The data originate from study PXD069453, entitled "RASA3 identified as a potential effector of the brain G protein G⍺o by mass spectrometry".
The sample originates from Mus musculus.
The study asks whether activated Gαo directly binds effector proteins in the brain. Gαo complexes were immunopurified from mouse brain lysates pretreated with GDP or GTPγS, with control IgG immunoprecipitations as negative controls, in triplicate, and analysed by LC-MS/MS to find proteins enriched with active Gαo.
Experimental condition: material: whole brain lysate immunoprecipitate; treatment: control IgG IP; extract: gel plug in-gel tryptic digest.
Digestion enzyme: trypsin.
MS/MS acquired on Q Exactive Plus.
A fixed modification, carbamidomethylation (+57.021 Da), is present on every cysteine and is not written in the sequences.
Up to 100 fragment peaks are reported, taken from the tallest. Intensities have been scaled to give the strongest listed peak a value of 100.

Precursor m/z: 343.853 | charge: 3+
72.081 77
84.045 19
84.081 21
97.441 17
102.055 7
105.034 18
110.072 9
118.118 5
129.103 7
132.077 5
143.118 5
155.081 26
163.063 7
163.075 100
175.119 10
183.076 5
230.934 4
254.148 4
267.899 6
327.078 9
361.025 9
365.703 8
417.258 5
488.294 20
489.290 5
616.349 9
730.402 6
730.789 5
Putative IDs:
#1 EAVNQANKR - 99%
Modifications: none; Formula: C41H72N16O15; Monoisotopic mass: 1028.5363 Da; Backbone bonds with an ion: 5 of 8; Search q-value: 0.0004
Matched peaks: 72.081 is imm V | 84.045 is imm E-H2O | 84.081 is imm K-NH3 | 102.055 is a1 | 175.119 is y1 | 183.076 is b2-H2O | 365.703 is y6++ | 417.258 is y3 | 488.294 is y4 | 616.349 is y5 | 730.402 is y6